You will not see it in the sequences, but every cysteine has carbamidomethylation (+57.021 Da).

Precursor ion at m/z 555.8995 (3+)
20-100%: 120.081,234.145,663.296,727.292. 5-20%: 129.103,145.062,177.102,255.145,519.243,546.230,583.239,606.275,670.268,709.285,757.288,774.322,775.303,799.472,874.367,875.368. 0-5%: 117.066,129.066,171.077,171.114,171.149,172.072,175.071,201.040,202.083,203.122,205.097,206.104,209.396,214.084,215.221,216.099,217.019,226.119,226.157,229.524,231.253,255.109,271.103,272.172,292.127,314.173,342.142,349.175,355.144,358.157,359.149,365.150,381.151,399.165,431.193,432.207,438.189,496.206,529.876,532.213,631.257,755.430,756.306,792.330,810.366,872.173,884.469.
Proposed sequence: AGSGSGFNGGFGSSM[Oxidation]DSK, probability 99%
PTMs: oxidation on M15
Molecular formula: C67H100N20O28S
Calculated monoisotopic mass: 1664.6737 Da
Precursor mass error: +1.8 ppm
Intensity explained: 79%
Bond coverage: 9 of 17
Source protein: TAR DNA-binding protein 43 (TARDBP, Q13148)
Protein positions: 391-408
Protein's organism: Homo sapiens
Residues whose order the peaks leave open: A1-G2, G4-G10, S17-K18
Annotated peaks: 120.08 immonium F; 727.29 y7; 663.30 y7-CH4SO; 234.15 y2; 583.24 y5; 775.30 b10-NH3; 670.27 y6; 606.28 y6-CH4SO; 177.10 internal GF-CO; 774.32 b10-H2O; 129.10 y1-H2O; 709.29 y7-H2O; 519.24 y5-CH4SO; 546.23 b7-H2O; 145.06 internal GS; 874.37 y8; 129.07 b2; 792.33 b10; 810.37 y8-CH4SO; 205.10 internal GF; 496.21 y4; 292.13 y5++; 342.14 b5-H2O; 172.07 internal NG; 355.14 y7-H2O++; 399.17 b6-H2O; 255.11 b4-H2O; 349.18 y3; 432.21 y4-CH4SO; 117.07 internal GS-CO; 202.08 internal GSG; 216.10 b3; 175.07 internal SS

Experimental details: The sample was sourced from Homo sapiens. Fragmentation technique: HCD.